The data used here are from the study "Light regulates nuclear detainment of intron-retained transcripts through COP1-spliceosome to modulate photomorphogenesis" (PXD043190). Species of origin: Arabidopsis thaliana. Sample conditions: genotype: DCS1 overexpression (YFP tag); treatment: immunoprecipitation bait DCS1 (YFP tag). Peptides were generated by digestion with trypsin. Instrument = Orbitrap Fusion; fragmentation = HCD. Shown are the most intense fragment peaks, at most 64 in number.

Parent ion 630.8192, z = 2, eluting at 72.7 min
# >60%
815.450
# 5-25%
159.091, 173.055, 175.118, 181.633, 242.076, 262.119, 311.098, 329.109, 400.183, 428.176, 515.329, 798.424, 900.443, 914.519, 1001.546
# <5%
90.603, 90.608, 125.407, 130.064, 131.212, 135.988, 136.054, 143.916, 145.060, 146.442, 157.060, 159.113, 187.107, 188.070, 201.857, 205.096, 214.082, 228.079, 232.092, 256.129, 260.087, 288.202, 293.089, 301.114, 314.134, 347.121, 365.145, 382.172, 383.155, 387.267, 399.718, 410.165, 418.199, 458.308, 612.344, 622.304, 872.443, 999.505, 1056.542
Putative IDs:
1. DGSSVWNGAVLR	0.99
PTMs: none
Chemical formula: C54H85N17O18
Theoretical neutral mass: 1259.6258 Da
Precursor mass error: -1.6 ppm
Intensity explained: 70%
Bond coverage: 9 of 11
Observed mass: 1259.624 Da
Peptide ends: one end was not made by the enzyme
Order taken from the database: D1-G2, W6-N7
Ion assignments: 145.060 = a2, 159.091 = immonium W, 159.113 = internal-SV-CO, 173.055 = b2, 175.118 = y1, 187.107 = internal-SV, 232.092 = a3, 242.076 = b3-H2O, 260.087 = b3, 288.202 = y2, 329.109 = b4-H2O, 347.121 = b4, 387.267 = y3, 399.718 = y7-NH3^2, 428.176 = b5-H2O, 458.308 = y4, 515.329 = y5, 612.344 = y6-NH3, 622.304 = p-NH3^2, 798.424 = y7-NH3, 815.450 = y7, 914.519 = y8, 1001.546 = y9